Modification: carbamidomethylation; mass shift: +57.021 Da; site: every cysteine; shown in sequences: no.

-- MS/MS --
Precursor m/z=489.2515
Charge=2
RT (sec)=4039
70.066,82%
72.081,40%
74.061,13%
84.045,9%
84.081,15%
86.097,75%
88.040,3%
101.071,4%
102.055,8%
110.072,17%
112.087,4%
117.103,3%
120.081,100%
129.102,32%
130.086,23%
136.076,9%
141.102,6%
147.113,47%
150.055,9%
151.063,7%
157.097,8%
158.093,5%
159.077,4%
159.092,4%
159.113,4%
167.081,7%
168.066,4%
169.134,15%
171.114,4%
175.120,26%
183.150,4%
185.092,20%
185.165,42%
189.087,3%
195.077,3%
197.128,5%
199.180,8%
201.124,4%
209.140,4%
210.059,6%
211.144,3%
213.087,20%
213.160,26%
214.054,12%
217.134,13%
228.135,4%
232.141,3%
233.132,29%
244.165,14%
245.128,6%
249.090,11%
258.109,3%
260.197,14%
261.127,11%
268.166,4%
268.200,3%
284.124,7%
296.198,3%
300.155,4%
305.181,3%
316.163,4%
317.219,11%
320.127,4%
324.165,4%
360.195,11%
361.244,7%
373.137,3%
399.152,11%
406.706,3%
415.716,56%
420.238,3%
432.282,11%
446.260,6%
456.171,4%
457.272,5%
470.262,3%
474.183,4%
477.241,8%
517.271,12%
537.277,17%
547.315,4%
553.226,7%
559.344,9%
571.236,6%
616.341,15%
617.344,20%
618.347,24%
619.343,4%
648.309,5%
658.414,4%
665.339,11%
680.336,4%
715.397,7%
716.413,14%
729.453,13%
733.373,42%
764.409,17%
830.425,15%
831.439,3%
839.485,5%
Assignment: FPDADATLK
ID confidence: 0.99
Modifications: none
Calculated monoisotopic mass: 976.4866 Da
Precursor error: +1.9 ppm
Matched intensity: 50%
Backbone bonds with an ion: 7 of 8
Peak assignments: 70.07: imm. P, 74.06: imm. T, 84.08: imm. K-NH3, 86.10: imm. L/I, 88.04: imm. D, 120.08: imm. F, 129.10: y1-H2O, 130.09: y1-NH3, 147.11: y1, 185.09: PD-CO internal, 213.09: PD internal, 217.13: a2, 245.13: b2, 258.11: ADA internal, 260.20: y2, 284.12: PDA internal, 361.24: y3, 373.14: DADA internal, 399.15: PDAD internal, 415.72: y8^2, 432.28: y4, 571.24: PDADAT internal, 618.35: y6, 733.37: y7, 830.43: y8

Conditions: Species in the dataset: Caenorhabditis elegans and Homo sapiens. The sample was digested using trypsin. These are HCD spectra acquired on Q Exactive HF.